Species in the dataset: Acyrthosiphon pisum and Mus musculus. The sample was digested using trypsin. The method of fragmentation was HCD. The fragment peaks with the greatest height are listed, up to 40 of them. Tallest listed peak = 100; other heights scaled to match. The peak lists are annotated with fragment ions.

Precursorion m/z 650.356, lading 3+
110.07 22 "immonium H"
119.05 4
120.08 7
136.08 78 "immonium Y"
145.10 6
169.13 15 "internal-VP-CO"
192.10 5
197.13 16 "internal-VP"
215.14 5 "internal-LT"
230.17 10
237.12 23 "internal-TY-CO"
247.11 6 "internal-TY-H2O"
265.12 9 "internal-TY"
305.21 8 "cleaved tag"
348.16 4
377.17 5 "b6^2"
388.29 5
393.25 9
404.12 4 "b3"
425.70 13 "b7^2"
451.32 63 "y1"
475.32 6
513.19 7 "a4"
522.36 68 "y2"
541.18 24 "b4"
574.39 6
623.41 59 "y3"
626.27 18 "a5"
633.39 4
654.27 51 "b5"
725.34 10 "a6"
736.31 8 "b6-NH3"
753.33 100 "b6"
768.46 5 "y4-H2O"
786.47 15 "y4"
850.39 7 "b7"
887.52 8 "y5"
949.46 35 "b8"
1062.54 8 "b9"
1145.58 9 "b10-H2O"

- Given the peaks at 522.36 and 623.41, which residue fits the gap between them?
  They sit 101.05 apart, and that matches threonine (T) (residue mass 101.05).

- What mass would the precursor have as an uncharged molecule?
  By the relation M = (m/z − 1.00728) × 3, M is 1948.046 Da.

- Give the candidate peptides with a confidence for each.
  1. C[+57.0215]NEHLVPVLTYTAK[+304.2071] (near certain)

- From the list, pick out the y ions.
  y1, y2, y3, y4 and y5.